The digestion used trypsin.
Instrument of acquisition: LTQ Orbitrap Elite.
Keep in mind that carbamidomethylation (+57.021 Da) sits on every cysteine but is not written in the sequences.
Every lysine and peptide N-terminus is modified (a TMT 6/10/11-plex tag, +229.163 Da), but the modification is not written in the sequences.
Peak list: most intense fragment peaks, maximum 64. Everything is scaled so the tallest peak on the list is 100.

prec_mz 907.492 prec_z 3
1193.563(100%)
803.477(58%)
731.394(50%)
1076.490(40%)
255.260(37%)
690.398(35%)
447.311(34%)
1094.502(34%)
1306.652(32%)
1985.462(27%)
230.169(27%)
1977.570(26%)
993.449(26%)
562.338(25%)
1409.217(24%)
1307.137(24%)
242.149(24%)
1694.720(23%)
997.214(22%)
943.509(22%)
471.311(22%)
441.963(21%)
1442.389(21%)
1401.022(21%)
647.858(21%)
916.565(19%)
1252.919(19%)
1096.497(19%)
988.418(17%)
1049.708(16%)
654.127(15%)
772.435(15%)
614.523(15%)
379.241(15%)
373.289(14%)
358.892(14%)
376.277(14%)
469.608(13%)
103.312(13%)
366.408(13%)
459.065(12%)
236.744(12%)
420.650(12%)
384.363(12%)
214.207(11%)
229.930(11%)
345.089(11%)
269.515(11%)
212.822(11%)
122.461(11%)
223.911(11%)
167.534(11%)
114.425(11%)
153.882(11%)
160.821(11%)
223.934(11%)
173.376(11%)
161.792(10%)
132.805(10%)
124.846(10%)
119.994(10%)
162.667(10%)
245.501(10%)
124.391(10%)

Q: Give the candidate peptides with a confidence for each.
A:
1. LQMEM[Oxidation]DTVLQELQILQDAK - high

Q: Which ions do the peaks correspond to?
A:
| m/z | ion |
|---|---|
| 230.17 | intact tag |
| 376.28 | y1 |
| 447.31 | y2 |
| 471.31 | b2 |
| 562.34 | y3 |
| 690.40 | y4 |
| 731.39 | b4 |
| 803.48 | y5 |
| 916.57 | y6 |
| 993.45 | b6 |
| 1076.49 | b7-18 |
| 1094.50 | b7 |
| 1193.56 | b8 |
| 1306.65 | b9 |

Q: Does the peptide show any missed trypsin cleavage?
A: No site was missed.

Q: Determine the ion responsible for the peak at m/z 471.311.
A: The peak at m/z 471.311 is assigned to b2, which represents the first 2 residues (LQ), charge 1+.

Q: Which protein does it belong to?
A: Uncharacterized protein (MGAL_10B077567, A0A8B6HIW0), residues 395 to 413 (shared; other genes: 1).

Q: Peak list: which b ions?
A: b2, b4, b6, b7, b8 and b9.